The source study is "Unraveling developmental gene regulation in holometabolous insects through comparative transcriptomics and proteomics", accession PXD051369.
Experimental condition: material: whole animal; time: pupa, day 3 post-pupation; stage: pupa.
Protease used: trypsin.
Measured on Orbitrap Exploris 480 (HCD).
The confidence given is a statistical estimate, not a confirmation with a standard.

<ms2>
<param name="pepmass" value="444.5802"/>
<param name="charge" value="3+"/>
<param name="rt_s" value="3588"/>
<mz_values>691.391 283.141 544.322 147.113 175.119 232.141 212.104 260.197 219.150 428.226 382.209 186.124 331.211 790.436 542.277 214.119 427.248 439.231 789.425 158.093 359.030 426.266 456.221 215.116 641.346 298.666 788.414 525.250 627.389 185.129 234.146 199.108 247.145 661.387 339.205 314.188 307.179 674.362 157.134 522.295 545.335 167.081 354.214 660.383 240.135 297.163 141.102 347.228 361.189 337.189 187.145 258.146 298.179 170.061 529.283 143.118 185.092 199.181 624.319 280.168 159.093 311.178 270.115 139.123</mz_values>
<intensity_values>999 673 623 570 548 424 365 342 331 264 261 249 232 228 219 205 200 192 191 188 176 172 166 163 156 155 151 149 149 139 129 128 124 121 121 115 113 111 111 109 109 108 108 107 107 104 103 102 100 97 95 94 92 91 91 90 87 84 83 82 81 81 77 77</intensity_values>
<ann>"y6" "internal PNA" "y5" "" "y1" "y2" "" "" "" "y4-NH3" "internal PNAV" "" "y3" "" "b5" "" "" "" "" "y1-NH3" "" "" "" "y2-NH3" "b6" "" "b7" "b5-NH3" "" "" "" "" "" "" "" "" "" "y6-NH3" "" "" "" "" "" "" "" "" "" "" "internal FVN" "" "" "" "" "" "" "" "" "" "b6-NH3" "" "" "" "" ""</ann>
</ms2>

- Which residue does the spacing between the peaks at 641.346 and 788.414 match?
  The separation is 147.068, consistent with phenylalanine (F) at residue mass 147.068.

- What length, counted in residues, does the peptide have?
  Length: 12 residues.

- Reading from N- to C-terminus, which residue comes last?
  Arginine (R)

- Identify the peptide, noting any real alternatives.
  MKPNAVFVNVGR
Confidence in the match: 0.99

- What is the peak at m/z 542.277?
  Ion b5 is the peak at m/z 542.277: the first 5 residues (MKPNA), charge 1+.

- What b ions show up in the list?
  b5, b6 and b7.

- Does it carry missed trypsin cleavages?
  The peptide contains none.

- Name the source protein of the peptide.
  Glyoxylate reductase/hydroxypyruvate reductase (A0A8R1WG92), residues 272 to 283; number of other genes with the same peptide: 1.